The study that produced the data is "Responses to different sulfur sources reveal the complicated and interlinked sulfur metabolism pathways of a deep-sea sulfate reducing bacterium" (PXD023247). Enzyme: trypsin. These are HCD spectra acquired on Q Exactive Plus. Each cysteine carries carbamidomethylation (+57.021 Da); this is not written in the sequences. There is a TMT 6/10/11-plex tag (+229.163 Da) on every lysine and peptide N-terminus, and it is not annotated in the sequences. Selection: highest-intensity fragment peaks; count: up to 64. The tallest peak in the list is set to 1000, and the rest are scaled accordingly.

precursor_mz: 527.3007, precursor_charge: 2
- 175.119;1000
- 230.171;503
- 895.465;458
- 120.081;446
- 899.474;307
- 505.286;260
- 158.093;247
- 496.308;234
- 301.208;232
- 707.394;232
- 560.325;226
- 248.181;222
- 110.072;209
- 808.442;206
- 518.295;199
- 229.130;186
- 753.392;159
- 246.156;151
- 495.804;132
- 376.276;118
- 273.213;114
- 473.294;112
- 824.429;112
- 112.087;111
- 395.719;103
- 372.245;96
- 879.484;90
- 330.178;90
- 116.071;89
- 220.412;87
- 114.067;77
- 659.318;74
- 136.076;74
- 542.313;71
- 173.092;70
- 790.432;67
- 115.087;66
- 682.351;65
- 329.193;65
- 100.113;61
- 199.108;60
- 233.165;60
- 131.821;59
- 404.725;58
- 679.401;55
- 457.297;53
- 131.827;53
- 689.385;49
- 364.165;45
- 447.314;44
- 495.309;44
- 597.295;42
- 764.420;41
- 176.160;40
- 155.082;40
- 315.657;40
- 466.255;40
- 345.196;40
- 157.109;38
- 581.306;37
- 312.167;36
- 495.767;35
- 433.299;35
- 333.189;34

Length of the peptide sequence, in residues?
8 residues.

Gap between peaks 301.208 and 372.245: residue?
Measured gap 71.037 versus residue mass 71.037: a match to alanine (A).

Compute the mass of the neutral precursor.
1052.587 Da, i.e. (m/z − 1.00728) × 2.

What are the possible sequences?
1. AATSFTAR: 99%

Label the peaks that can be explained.
y1 at 175.12, tag ion at 230.17, Imm-F at 120.08, y1-NH3 at 158.09, b1 at 301.21, b5 at 707.39, b4 at 560.33, b6 at 808.44, precursor-H2O 2+ at 518.30, y2-NH3 at 229.13, y7 at 753.39, y2 at 246.16, a1 at 273.21, b3 at 473.29, Imm-R-NH3 at 112.09, b2 at 372.25, b7 at 879.48, y3-NH3 at 330.18, b4-H2O at 542.31, int(AT) at 173.09, b6-H2O at 790.43, y6 at 682.35, y3-H2O at 329.19, a5 at 679.40, b5-H2O at 689.39, int(AT-H2O) at 155.08, y1-H2O at 157.11, y5 at 581.31

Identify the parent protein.
Radical SAM protein (E8L03_11905, A0ABX6NNY3), residues 376 to 383; it is shared, with other genes numbering 1.

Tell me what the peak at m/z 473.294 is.
m/z 473.294, ion b3, the first 3 residues (AAT), charge 1+.

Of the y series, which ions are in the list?
y1, y2, y5, y6 and y7.

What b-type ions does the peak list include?
b1, b2, b3, b4, b5, b6 and b7.